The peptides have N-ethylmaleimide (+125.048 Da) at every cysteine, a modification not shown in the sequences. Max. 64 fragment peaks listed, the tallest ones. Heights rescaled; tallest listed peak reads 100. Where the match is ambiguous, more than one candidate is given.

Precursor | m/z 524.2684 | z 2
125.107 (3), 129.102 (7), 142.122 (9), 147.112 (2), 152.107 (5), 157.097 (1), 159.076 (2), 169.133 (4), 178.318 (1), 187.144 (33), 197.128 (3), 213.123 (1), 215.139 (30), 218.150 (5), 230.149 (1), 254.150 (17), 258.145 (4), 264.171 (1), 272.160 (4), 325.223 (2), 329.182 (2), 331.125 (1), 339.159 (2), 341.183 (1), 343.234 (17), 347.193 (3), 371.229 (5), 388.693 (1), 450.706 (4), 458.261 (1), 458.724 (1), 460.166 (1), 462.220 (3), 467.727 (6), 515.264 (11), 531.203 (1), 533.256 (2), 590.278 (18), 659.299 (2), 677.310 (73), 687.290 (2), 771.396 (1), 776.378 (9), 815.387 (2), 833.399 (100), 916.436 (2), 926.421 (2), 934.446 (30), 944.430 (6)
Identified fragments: 147.112: y1+ +K, 218.150: y2+ +A, 347.193: y3+ +E, 462.220: y4+ +D, 533.256: y5+ +A, 590.278: y6+ +G, 677.310: y7+ +S, 339.159: y7++, 776.378: y8+ +V, 388.693: y8++, 833.399: y9+ +G, 934.446: y10+ +T, 467.727: y10++, 215.139: b2+ +LT, 272.160: b3+ +G, 371.229: b4+ +V, 458.261: b5+ +S, 129.102: y1-H2O+, 329.182: y3-H2O+, 659.299: y7-H2O+, 815.387: y9-H2O+, 916.436: y10-H2O+, 458.724: y10-H2O++, 197.128: b2-H2O+, 254.150: b3-H2O+, 187.144: a2+, 343.234: a4+, 515.264: precursor-H2O++, 157.097: int(GV), 159.076: int(TG), 258.145: int(TGV), 331.125: int(SGAD)
Possible identities:
- LTGVSGADEAK [firm, 99%]
Mods: none | Calculated monoisotopic mass: 1046.5244 Da | Bonds covered: 10 of 10 | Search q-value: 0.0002 | Neutral mass: 1046.522 Da | Stretches of unproven order: none

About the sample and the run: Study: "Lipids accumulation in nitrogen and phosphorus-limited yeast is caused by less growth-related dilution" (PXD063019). Species in the dataset: Yarrowia lipolytica and Rhodotorula toruloides. Conditions of this sample: strain: IFO0880; material: cells; method: label-free data-dependent acquisition, Orbitrap Fusion Lumos. Digestion enzyme: trypsin. Precursor fragmentation: HCD.